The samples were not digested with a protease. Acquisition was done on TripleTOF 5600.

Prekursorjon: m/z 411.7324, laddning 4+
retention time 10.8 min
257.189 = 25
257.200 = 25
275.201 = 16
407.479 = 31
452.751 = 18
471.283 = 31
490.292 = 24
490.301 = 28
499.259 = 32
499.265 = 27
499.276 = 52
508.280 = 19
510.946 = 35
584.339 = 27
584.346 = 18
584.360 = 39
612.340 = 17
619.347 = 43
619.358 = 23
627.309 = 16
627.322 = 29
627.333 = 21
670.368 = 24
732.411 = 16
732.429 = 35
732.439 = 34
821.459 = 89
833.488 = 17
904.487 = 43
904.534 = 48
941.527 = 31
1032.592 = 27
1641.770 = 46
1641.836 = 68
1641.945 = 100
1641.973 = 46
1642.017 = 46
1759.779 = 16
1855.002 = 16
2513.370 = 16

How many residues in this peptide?
Residue count: 14.

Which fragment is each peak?
275.201 (y2 +KK), 490.301 (y4 +SQ), 619.347 (y5 +E), 732.429 (y6 +L), 833.488 (y7 +T), 904.487 (y8 +A), 452.751 (y8^2), 1032.592 (y9 +Q), 510.946 (y13^3), 499.265 (b4), 612.340 (b5 +I), 257.200 (y2-H2O), 508.280 (y9-NH3^2), 584.360 (a5), 407.479 (parent-NH3^4)

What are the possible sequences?
IDRNIQATLESQKK
Posterior probability: 99%

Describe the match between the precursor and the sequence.
The deviation from the calculated m/z of 411.7323 is +0.2 ppm.

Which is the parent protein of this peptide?
Tumor necrosis factor alpha-induced protein 3 (TNFAIP3, P21580), residues 69 to 82.

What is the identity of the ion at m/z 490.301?
The identity of the m/z 490.301 peak is y4: the last 4 residues (SQKK), charge 1+.

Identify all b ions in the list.
b4 and b5.